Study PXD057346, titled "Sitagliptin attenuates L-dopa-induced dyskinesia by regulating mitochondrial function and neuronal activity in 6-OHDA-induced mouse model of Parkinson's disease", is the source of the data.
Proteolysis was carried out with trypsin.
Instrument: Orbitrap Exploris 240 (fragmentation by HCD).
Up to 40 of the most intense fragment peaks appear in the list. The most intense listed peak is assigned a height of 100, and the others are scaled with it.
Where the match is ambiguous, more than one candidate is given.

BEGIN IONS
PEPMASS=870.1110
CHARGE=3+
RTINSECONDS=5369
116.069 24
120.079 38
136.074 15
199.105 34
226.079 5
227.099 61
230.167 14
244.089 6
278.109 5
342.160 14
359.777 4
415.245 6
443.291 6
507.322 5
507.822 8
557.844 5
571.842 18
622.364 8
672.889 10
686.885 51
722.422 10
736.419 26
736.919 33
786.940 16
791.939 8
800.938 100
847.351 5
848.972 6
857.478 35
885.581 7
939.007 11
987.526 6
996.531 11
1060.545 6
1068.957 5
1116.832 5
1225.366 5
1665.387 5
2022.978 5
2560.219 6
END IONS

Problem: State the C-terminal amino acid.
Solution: P, proline.

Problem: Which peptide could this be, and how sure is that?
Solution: (+229.16)-NALK(+229.16)QETEVELYNEFPEP, probability 0.99

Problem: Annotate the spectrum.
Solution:
116.069 y1
120.079 imm(F)
136.074 imm(Y)
226.079 int NE-H2O
227.099 y2-H2O
230.167 whole tag
244.089 int NE
278.109 int YN
342.160 y3
415.245 b2
443.291 b4++
507.322 b5++
571.842 b6++
622.364 b7++
686.885 b8++
736.419 b9++
736.919 b9++ 13C
791.939 b10-H2O++
800.938 b10++
848.972 b11-NH3++
857.478 b11++
885.581 b4
939.007 b12++
987.526 b13-NH3++
1060.545 b14++

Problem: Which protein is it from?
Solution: Ras-related protein Rab-7a (Rab7a, P51150), residues 172 to 189.

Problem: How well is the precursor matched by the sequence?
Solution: Taking 870.1231 as the calculated m/z, the error equals -13.9 ppm.

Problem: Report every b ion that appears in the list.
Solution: b2, b4, b5, b6, b7, b8, b9, b10, b11, b12 and b14.

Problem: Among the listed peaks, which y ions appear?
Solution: y1 and y3.